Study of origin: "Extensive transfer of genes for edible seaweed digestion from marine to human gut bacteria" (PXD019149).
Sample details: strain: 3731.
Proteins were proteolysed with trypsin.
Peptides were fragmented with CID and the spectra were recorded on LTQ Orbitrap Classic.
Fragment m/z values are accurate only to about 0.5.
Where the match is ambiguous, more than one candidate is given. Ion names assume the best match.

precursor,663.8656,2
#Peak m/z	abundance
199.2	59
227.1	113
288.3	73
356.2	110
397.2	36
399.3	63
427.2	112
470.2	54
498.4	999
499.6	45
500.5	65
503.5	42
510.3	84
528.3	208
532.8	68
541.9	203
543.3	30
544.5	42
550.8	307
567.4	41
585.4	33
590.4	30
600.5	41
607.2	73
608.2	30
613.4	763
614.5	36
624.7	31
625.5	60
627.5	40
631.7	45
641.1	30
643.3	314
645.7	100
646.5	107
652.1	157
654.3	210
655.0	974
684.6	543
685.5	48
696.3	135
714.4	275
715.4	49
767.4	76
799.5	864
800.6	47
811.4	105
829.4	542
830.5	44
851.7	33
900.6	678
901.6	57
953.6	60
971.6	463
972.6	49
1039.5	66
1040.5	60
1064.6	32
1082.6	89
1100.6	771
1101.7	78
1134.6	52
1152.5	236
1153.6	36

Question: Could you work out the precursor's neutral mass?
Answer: From (m/z − 1.00728) × 2 we get 1325.717 Da.

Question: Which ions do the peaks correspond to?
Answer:
| m/z | ion |
|---|---|
| 288.3 | y2 +IR |
| 498.4 | y4 +PI |
| 613.4 | y5 +D |
| 684.6 | y6 +A |
| 799.5 | y7 +D |
| 900.6 | y8 +T |
| 971.6 | y9 +A |
| 1100.6 | y10 +E |
| 550.8 | y10++ |
| 227.1 | b2 +LI |
| 356.2 | b3 +E |
| 427.2 | b4 +A |
| 528.3 | b5 +T |
| 643.3 | b6 +D |
| 714.4 | b7 +A |
| 829.4 | b8 +D |
| 1039.5 | b10 +PI |
| 1152.5 | b11 +I |
| 953.6 | y9-H2O |
| 1082.6 | y10-H2O |
| 541.9 | y10-H2O++ |
| 510.3 | b5-H2O |
| 696.3 | b7-H2O |
| 811.4 | b8-H2O |
| 1134.6 | b11-H2O |
| 199.2 | a2 |
| 399.3 | a4 |
| 655.0 | precursor-H2O++ |
| 499.6 | y4 M+1 |
| 614.5 | y5 M+1 |
| 685.5 | y6 M+1 |
| 715.4 | b7 M+1 |
| 800.6 | y7 M+1 |
| 830.5 | b8 M+1 |
| 901.6 | y8 M+1 |
| 972.6 | y9 M+1 |
| 1101.7 | y10 M+1 |
| 1153.6 | b11 M+1 |

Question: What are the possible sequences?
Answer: LIEATDADPIIR 0.99

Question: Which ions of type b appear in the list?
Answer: b2, b3, b4, b5, b6, b7, b8, b10 and b11.

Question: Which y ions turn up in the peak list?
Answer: y2, y4, y5, y6, y7, y8, y9 and y10.